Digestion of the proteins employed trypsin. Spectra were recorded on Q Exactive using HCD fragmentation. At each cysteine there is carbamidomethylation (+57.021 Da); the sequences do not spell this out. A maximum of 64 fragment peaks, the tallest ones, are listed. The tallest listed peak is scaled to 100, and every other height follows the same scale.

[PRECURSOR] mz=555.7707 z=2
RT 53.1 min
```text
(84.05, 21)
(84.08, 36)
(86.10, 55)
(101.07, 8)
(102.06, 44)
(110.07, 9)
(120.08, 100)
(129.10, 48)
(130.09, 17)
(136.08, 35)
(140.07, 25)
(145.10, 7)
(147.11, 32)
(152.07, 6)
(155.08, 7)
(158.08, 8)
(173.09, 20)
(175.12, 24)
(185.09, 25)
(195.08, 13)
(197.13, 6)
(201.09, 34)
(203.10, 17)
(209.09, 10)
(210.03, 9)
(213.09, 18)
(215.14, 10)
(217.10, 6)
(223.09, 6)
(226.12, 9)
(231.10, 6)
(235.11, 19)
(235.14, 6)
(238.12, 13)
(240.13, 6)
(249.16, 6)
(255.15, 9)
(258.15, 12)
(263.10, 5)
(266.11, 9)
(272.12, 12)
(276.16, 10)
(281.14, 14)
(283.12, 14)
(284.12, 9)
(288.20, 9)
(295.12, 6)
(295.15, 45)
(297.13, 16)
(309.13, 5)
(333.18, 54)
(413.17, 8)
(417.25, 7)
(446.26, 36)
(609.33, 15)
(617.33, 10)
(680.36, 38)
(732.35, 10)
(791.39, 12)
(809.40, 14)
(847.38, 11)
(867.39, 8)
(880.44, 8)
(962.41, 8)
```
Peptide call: no confident match
Neutral mass: 1109.527 Da